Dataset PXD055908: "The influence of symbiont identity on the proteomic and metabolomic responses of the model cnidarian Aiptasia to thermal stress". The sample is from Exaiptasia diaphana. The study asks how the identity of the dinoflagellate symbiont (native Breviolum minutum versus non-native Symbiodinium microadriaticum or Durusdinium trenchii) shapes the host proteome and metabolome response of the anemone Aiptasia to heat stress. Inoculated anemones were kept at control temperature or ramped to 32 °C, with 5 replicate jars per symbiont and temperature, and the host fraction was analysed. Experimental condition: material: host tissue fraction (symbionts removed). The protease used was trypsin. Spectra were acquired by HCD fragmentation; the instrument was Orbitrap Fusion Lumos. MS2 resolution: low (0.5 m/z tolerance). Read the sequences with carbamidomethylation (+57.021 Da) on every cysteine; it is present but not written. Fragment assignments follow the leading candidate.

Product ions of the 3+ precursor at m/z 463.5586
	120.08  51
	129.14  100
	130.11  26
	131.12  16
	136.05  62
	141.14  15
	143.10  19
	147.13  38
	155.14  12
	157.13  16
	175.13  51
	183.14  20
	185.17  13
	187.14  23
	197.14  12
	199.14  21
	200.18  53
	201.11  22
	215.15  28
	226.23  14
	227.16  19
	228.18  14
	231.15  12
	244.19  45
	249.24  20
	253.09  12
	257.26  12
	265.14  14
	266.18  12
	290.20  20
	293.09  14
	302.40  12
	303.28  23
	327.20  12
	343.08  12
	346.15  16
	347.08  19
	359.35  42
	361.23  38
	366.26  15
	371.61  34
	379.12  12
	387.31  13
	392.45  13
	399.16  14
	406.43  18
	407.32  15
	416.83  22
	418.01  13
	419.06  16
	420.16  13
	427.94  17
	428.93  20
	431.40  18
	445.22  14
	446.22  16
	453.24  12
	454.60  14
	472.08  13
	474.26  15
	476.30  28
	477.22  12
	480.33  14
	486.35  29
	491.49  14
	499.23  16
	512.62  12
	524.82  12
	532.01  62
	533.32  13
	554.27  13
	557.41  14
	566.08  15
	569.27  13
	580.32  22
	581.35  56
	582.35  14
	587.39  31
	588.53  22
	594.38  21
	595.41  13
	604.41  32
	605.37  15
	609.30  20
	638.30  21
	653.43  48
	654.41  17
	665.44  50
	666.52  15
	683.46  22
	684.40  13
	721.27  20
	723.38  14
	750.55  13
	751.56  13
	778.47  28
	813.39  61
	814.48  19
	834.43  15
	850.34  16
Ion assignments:
  175.13 y1
  361.23 y3
  476.30 y4
  604.41 y5
  359.35 y6^2
  416.83 y7^2
  474.26 y8^2
  532.01 y9^2
  581.35 y10^2
  327.20 b3
  557.41 b5
  200.18 a2
  477.22 y4 isotope
  605.37 y5 isotope
Proposed sequence: NLVDDDIKDGER
Estimated confidence: 0.99
Mods: none | Molecular formula: C56H93N17O24 | Bond coverage: 9 of 11 | Protein match: Coatomer subunit beta' (A0A913Y2X6) | Residues: 300-311 | Species: Exaiptasia diaphana | Stretches of unproven order: N1-L2, G10-E11